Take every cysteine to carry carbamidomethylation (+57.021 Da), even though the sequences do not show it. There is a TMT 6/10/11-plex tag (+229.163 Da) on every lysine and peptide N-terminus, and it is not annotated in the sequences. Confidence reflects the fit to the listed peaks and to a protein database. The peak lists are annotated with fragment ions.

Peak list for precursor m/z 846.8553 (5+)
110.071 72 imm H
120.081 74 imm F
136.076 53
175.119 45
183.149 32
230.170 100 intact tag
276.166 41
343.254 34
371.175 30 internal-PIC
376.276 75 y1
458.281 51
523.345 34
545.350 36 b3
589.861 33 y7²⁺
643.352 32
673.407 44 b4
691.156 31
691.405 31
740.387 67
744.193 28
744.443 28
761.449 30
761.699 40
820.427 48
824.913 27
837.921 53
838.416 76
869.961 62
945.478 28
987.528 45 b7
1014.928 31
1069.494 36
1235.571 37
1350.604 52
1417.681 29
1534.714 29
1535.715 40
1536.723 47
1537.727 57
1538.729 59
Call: TTIQGQEINAPICISPTAFHSIAWADGEKSTAK
ID confidence: 60%
Alternatives: another sequence or form [40%]
Measured neutral mass: 4229.240 Da

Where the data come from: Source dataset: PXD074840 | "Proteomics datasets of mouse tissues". Species sampled: Mus musculus. Recorded for this sample: strain: C57BL/6N; sex: male and female mixed in TMT set. The peptides result from digestion with trypsin. Instrument: Orbitrap Exploris 240, HCD.